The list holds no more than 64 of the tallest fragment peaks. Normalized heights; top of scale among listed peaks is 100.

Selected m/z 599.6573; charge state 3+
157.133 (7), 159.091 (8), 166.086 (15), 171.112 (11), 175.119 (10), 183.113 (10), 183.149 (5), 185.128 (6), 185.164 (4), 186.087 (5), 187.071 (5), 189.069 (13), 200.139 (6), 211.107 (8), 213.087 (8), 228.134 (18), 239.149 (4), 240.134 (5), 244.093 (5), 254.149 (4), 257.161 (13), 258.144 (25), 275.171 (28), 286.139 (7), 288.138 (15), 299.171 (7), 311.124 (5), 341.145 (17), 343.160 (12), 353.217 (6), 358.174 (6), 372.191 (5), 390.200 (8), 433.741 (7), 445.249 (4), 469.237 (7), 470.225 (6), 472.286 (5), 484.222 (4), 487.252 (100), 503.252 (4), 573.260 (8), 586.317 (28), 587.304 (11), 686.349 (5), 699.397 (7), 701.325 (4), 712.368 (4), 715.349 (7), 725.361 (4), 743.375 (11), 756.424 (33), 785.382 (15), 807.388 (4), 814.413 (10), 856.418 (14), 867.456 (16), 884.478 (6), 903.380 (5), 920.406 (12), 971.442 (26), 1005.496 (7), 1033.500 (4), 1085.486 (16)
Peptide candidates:
#1 MGVVDAIGAVQGIVPDQK (99%)
Chemical formula: C78H133N21O25S
Theoretical neutral mass: 1795.9502 Da
Precursor mass error: -0.1 ppm
Explained intensity: 65%
Source protein: Poly(3-hydroxyalkanoate) polymerase family protein (SPO0112, Q5LWS0)
Species: Ruegeria pomeroyi
Measured neutral mass: 1795.950 Da
Marked peaks:
internal AI-CO	157.133
internal IG	171.112
internal AI	185.128
internal QG	186.087
internal DA	187.071
b2	189.069
internal VQ-CO	200.139
internal PD	213.087
internal VQ	228.134
internal DQ	244.093
y2-H2O	257.161
y2-NH3	258.144
y2	275.171
internal VDA	286.139
b3	288.138
internal AVQ	299.171
internal PDQ	341.145
y3-H2O	372.191
y3	390.200
y8-H2O²⁺	433.741
y4-H2O	469.237
y4-NH3	470.225
b5-H2O	484.222
y4	487.252
b6	573.260
y5	586.317
b7	686.349
y6	699.397
b8-H2O	725.361
b8	743.375
y7	756.424
b9	814.413
y8-NH3	867.456
y8	884.478

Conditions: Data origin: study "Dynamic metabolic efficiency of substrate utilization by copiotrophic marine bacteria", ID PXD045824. Organisms in this study: Alteromonas macleodii and Ruegeria pomeroyi DSS-3. Sample conditions: strain: DSS-3; material: cells; medium: acetate. Digestion of the proteins employed trypsin. MS used: Orbitrap Fusion.